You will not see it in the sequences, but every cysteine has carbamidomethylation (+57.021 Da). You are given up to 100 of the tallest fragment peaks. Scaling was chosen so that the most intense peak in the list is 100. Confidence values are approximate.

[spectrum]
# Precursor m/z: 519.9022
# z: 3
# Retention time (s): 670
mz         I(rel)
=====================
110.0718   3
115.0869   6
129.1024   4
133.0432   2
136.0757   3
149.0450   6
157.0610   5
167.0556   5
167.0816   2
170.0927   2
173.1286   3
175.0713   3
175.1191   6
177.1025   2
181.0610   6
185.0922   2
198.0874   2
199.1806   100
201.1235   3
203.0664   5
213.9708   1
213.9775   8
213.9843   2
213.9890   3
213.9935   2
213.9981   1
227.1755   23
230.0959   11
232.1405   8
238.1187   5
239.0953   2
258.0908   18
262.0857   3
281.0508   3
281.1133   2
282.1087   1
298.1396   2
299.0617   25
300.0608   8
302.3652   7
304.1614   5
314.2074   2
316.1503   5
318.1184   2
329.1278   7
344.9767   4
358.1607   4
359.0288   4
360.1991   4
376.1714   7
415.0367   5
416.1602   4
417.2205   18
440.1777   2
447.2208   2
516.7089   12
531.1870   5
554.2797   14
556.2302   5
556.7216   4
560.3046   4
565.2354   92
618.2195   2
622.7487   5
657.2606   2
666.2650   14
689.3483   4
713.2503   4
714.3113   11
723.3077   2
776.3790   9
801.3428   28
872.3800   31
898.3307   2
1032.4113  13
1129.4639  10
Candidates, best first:
* IISDPCASCHGQGR: 99%
PTMs: only the fixed ones
Chemical formula: C61H100N22O22S2
Calculated monoisotopic mass: 1556.6824 Da
Precursor error: +1.5 ppm
Explained intensity: 72%
Bond coverage: 12 of 13
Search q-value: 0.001
Source protein: Chaperone protein DnaJ (dnaJ, P50025)
Annotated peaks: 110.0718 (immonium H), 133.0432 (immonium C(cam)), 173.1286 (int. IS-CO), 175.0713 (int. SD-CO), 175.1191 (y1), 199.1806 (a2), 201.1235 (int. IS), 203.0664 (int. SD), 227.1755 (b2), 230.0959 (int. PC-CO), 232.1405 (y2), 258.0908 (int. PC), 298.1396 (int. ISD-H2O), 314.2074 (b3), 316.1503 (int. ISD), 329.1278 (int. PCA), 360.1991 (y3), 416.1602 (int. PCAS), 417.2205 (y4), 516.7089 (y9²⁺), 554.2797 (y5), 556.2302 (y10-H2O²⁺), 556.7216 (y10-NH3²⁺), 565.2354 (y10²⁺), 622.7487 (y11²⁺), 657.2606 (y12-H2O²⁺), 666.2650 (y12²⁺), 713.2503 (int. PCASCH), 714.3113 (y6), 801.3428 (y7), 872.3800 (y8), 1032.4113 (y9), 1129.4639 (y10)

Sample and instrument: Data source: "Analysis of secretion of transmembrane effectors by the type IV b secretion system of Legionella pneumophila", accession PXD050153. The specimen is from Legionella pneumophila. Digestion protease: trypsin. Instrument used: Q Exactive. Fragmentation used: HCD.